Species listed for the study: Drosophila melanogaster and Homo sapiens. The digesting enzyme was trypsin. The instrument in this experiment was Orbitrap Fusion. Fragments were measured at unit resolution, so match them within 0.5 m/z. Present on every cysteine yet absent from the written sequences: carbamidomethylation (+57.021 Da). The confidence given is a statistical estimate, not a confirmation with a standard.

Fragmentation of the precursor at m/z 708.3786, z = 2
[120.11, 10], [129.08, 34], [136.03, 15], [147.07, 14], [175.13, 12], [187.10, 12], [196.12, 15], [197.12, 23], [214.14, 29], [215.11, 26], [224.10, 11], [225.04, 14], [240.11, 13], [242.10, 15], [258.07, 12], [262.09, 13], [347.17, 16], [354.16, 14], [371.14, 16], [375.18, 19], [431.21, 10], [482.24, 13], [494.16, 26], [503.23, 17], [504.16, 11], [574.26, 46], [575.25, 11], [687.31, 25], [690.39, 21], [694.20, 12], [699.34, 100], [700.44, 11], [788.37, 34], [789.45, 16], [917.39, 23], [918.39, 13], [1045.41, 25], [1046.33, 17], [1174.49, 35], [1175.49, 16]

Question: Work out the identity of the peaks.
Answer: {"y1 +R": 175.13, "y2 +S": 262.09, "y3 +I": 375.18, "y4 +Q": 503.23, "y5 +A": 574.26, "y6 +I": 687.31, "y7 +T": 788.37, "y8 +E": 917.39, "y9 +Q": 1045.41, "y10 +E": 1174.49, "b2 +QL": 242.10, "b3 +E": 371.14, "b2-H2O": 224.10, "b2-NH3": 225.04, "b3-NH3": 354.16, "b4-NH3": 482.24, "a2": 214.14, "precursor-H2O++": 699.34, "y5 iso1": 575.25, "y7 iso1": 789.45, "y8 iso1": 918.39, "y9 iso1": 1046.33, "y10 iso1": 1175.49}

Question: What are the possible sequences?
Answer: QLEQETIAQISR, probability 0.99

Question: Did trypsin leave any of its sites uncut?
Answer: It has none.

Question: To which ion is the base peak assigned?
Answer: The ion precursor-H2O++ gives the peak at m/z 699.34; it corresponds to the whole peptide after loss of water.